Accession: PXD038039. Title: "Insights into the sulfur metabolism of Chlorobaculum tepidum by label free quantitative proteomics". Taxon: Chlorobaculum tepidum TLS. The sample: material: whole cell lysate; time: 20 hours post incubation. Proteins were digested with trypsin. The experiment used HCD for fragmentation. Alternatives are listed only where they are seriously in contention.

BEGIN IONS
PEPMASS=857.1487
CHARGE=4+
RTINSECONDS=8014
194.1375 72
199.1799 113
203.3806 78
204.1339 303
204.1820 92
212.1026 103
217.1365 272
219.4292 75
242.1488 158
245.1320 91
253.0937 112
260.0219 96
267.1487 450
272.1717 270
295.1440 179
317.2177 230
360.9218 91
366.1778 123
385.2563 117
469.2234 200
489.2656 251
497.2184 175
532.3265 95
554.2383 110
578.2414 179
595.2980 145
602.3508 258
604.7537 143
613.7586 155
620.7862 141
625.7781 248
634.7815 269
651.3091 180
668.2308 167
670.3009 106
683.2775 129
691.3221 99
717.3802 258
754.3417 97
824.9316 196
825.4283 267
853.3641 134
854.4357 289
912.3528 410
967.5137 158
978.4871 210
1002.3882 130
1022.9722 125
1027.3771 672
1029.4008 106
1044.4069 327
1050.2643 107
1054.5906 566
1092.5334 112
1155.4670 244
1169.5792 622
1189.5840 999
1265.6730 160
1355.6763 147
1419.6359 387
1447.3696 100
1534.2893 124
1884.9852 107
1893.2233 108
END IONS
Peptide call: MIDHGENDDKIIAVAADDM[+15.9949]SVSDIHDIGDLGK [very high]
Formula: C142H229N39O55S2
Calculated monoisotopic mass: 3424.5763 Da
Explained intensity: 46%
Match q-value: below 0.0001
Organism: Chlorobaculum tepidum
Order taken from the database: M1-I2, D3-H4, N7-D8, A13-M19, S20-V21, S22-D23, G28-D29, G31-K32
Marked peaks:
| m/z | ion |
|---|---|
| 204.13 | y2 |
| 217.14 | a2 |
| 242.15 | internal AVA |
| 245.13 | b2 |
| 253.09 | internal DH |
| 317.22 | y3 |
| 366.18 | internal IDH |
| 469.22 | a4 |
| 489.27 | y5 |
| 497.22 | b4 |
| 554.24 | b5 |
| 578.24 | b10++ |
| 602.35 | y6 |
| 625.78 | b11-H2O++ |
| 634.78 | b11++ |
| 683.28 | b6 |
| 691.32 | b12++ |
| 717.38 | y7 |
| 854.44 | y8 |
| 912.35 | b8 |
| 967.51 | y9 |
| 1022.97 | y20++ |
| 1027.38 | b9 |
| 1155.47 | b10 |
| 1169.58 | y11 |
| 1355.68 | y13 |